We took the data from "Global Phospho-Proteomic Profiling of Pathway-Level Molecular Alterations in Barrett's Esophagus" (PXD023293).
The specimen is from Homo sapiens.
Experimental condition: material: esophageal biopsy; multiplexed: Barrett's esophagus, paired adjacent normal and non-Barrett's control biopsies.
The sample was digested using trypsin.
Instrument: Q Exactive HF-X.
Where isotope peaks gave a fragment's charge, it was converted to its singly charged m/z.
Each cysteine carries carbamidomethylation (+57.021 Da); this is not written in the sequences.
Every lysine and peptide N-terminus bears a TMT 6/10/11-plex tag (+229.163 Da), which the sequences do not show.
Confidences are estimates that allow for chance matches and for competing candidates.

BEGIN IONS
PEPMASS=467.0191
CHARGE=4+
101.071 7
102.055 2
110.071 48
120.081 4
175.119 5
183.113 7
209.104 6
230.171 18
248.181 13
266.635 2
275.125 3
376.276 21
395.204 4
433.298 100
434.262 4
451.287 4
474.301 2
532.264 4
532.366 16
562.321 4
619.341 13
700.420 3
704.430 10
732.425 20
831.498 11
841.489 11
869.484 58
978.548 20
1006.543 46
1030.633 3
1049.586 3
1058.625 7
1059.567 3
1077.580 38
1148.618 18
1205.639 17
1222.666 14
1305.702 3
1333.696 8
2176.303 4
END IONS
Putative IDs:
1. FGQGIHHAAGQVGK, probability 0.99
Mods: only the fixed ones
Molecular formula: C78[13C]8H135N23[15N]2O21
Calculated mass: 1864.0473 Da
Bond coverage: 12 of 13
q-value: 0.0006
Source protein: Suprabasin (SBSN, Q6UWP8)
Location: 224-237
Species: Homo sapiens
Neutral mass: 1864.047 Da
Stretches of unproven order: F1-G2
Peak identities:
ion	m/z
imm Q	101.071
imm H	110.071
imm F	120.081
internal-HA	209.104
intact tag	230.171
internal-HH	275.125
y1	376.276
y2	433.298
b2	434.262
y3	532.366
b3	562.321
b4	619.341
y5-NH3	700.420
a5	704.430
b5	732.425
a6	841.489
b6	869.484
a7	978.548
b7	1006.543
a8	1049.586
b8-H2O	1059.567
b8	1077.580
b9	1148.618
b10	1205.639
a11	1305.702
b11	1333.696